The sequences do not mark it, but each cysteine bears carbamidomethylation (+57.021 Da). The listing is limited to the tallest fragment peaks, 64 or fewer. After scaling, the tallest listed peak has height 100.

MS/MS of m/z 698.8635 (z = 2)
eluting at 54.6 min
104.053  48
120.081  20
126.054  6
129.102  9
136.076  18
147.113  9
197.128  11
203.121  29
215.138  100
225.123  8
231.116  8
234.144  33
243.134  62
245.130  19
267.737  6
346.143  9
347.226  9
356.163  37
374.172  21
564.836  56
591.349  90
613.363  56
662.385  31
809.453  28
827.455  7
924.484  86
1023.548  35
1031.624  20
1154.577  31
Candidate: EIMVDFAPFLSK 0.99
Modifications: none
Calculated monoisotopic mass: 1395.7108 Da
Error: +1.2 ppm
Share of listed intensity explained: 80%
Bonds covered: 9 of 11
From protein: Neurobeachin (NEZAVI_LOCUS4345, A0A9P0H431)
Order taken from the database: E1-I2, P8-F9
Annotated peaks:
104.053: imm(M)
120.081: imm(F)
129.102: y1-H2O
147.113: y1
203.121: MV-CO internal
215.138: a2
225.123: b2-H2O
231.116: MV internal
234.144: y2
243.134: b2
245.130: IM internal
346.143: MVD internal
347.226: y3
356.163: b3-H2O
374.172: b3
591.349: y5
662.385: y6
809.453: y7
924.484: y8
1023.548: y9
1154.577: y10

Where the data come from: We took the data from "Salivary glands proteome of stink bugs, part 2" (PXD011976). Sample from Nezara viridula. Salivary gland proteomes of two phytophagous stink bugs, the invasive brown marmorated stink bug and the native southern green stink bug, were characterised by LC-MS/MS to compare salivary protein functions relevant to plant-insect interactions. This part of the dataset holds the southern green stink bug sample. The sample: material: salivary glands; sex and stage: mature female; extract: soluble protein extract, trypsin digest. The proteins underwent trypsin digestion. Mass spectrometer: Q Exactive Plus.